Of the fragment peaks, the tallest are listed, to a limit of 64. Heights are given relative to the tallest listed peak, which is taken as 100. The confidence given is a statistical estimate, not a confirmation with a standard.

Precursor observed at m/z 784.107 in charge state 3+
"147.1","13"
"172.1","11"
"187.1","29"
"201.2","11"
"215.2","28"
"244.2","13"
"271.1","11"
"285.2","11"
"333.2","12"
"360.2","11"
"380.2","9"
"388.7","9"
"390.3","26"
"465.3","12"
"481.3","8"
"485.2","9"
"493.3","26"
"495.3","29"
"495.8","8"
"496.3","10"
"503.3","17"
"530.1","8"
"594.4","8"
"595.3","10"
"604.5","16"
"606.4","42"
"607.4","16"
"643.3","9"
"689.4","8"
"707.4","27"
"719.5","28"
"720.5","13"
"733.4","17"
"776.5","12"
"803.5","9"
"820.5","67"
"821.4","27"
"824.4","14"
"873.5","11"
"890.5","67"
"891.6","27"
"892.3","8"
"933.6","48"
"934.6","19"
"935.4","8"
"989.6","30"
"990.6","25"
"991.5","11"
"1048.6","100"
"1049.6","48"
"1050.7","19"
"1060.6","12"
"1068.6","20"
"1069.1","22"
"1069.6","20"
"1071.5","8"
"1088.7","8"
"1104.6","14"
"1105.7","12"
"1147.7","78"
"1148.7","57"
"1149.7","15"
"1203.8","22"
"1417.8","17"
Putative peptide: ITPPANIIIGNVVDLSETIGWK
Confidence: 99%
PTMs: none
Calculated mass: 2349.2944 Da
Cleavages seen: 14 of 21
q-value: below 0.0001
Protein: uroporphyrinogen-III C-methyltransferase (Nmar_0492, A9A1A2)
Measured neutral mass: 2349.299 Da
Residues whose order the peaks leave open: I1-T2, P3-N6, I8-G10, D14-L15
Peaks accounted for: [(1048.6, "y9"), (1147.7, "y10"), (820.5, "y7"), (1148.7, "y10 M+1"), (933.6, "y8 or b9"), (1049.6, "y9 M+1"), (187.1, "a2"), (215.2, "b2"), (821.4, "y7 M+1"), (707.4, "b7"), (390.3, "y3"), (1203.8, "b12"), (1068.6, "y20^2"), (1417.8, "y13 or b14"), (503.3, "y4"), (733.4, "y6"), (604.5, "y5"), (1104.6, "b11"), (147.1, "y1"), (1105.7, "b11 M+1"), (333.2, "y2"), (803.5, "b8-17 or y7-17"), (485.2, "y4-18"), (689.4, "b7-18"), (594.4, "b6"), (495.8, "b10^2")]

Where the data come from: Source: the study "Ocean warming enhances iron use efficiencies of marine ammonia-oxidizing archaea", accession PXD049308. Sample species: Nitrosopumilus maritimus SCM1. Proteolysis: trypsin. Spectrometer: Orbitrap Fusion. Expect fragment mass errors of up to 0.5 m/z.